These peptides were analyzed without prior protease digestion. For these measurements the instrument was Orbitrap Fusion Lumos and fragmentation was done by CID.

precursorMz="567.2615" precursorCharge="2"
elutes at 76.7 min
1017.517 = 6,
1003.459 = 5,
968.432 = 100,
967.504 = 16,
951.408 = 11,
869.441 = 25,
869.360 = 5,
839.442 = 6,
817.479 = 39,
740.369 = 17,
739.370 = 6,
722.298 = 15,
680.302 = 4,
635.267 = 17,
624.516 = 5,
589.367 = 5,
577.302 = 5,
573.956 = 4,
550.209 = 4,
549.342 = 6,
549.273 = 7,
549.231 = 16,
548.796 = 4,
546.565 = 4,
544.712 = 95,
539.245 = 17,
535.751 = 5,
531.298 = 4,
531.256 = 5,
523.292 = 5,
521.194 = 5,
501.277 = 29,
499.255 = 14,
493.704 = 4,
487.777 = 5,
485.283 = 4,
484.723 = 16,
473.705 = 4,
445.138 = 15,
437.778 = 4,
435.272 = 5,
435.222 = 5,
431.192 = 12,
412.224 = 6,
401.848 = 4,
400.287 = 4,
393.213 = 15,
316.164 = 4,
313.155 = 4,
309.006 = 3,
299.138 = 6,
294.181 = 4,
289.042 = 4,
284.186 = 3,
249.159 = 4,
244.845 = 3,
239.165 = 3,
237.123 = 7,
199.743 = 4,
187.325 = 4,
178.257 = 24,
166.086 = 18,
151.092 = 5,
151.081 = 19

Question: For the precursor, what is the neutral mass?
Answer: It comes to 1132.508 Da, via (m/z − 1.00728) × 2.

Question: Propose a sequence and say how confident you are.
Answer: VYNEESFVF
Est. probability: 0.98

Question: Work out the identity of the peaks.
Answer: {"166.086": "y1", "412.224": "y3", "499.255": "y4", "635.267": "b5", "722.298": "b6", "869.360": "b7", "951.408": "b8-NH3", "968.432": "b8"}

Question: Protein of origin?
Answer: 1-phosphatidylinositol 4,5-bisphosphate phosphodiesterase beta-4 (PLCB4, Q15147), residues 751 to 759.